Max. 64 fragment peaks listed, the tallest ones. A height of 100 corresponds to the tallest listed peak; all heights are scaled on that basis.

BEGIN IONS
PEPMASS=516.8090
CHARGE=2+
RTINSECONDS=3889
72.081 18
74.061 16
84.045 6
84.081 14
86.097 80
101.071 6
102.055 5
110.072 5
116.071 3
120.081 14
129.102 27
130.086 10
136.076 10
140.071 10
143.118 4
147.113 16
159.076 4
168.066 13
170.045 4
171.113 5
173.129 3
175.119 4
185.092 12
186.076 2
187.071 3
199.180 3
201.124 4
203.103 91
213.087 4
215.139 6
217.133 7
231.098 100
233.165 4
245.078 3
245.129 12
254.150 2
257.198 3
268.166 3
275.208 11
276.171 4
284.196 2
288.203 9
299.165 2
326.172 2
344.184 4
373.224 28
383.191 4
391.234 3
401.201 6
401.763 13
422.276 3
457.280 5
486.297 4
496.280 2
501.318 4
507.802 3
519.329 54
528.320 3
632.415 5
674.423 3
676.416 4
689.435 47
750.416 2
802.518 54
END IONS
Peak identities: {"y1 +K": 147.113, "y2 +K": 275.208, "y3 +F": 422.276, "y4 +P": 519.329, "y5 +L": 632.415, "y6 +G": 689.435, "y7 +L": 802.518, "y7++": 401.763, "b2 +TE": 231.098, "b3 +L": 344.184, "b4 +G": 401.201, "y1-H2O": 129.102, "y1-NH3": 130.086, "y2-H2O": 257.198, "y4-H2O": 501.318, "y8-H2O++": 457.280, "b2-H2O": 213.087, "b3-H2O": 326.172, "b4-H2O": 383.191, "b5-H2O": 496.280, "a1": 74.061, "a2": 203.103, "precursor-H2O++": 507.802, "int LG-CO": 143.118, "int LG": 171.113, "int PF-CO": 217.133, "int PF": 245.129, "int GLP": 268.166, "int FK": 276.171, "int LGL": 284.196, "int PFK": 373.224, "imm. E-H2O": 84.045, "imm. K-NH3": 84.081, "imm. L/I": 86.097, "imm. E": 102.055, "imm. F": 120.081}
Plausible peptides:
1) TELGLPFKK	near certain, 99%
Mods: none
Molecular formula: C49H81N11O13
Monoisotopic mass: 1031.6015 Da
Mass error: +1.9 ppm
Matched intensity: 82%
Backbone bonds with an ion: 7 of 8
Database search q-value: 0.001
Neutral mass: 1031.603 Da
Order not shown by the fragments: T1-E2

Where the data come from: The biological source of the sample is Maribacter sp. MAR_2009_72. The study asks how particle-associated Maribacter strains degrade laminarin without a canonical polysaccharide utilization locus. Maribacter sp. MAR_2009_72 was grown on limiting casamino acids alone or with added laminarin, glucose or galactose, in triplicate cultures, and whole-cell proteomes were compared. Digestion enzyme: trypsin. Instrument used: Q Exactive HF. Fragmentation used: HCD.